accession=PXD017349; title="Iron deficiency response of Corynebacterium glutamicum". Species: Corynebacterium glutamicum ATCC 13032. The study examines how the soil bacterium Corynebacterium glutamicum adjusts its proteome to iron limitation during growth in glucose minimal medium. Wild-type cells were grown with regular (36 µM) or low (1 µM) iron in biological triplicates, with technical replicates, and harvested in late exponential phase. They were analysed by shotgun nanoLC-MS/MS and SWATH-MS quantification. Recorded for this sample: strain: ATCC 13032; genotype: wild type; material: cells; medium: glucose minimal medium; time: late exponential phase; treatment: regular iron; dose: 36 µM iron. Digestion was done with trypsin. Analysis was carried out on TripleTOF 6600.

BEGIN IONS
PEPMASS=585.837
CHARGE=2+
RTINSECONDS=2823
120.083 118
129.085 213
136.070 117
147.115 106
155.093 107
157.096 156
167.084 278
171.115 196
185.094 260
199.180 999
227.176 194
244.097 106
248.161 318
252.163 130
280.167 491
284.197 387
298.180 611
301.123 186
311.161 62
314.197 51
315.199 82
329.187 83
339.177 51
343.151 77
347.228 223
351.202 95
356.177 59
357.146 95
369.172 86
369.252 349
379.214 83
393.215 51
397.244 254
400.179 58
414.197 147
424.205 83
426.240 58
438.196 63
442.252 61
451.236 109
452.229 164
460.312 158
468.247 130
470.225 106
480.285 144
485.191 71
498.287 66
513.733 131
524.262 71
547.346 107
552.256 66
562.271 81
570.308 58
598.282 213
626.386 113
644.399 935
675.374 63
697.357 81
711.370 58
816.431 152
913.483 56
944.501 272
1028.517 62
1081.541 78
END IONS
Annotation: 147.115 y1 +K, 248.161 y2 +T, 347.228 y3 +V, 460.312 y4 +L, 547.346 y5 +S, 644.399 y6 +P, 944.501 y10, 227.176 b2 +IL, 284.197 b3 +G, 711.370 b8, 626.386 y6-H2O, 199.180 a2, 397.244 internal PSLV
Candidate peptides:
#1 ILGAGDPSLVTK (prob. 99%)
Modifications: none
Calculated mass: 1169.6656 Da
Backbone bonds with an ion: 8 of 11
Protein: N5-carboxyaminoimidazole ribonucleotide mutase (purE, Q8NSG1)
Protein positions: 129-140
Taxon: Corynebacterium glutamicum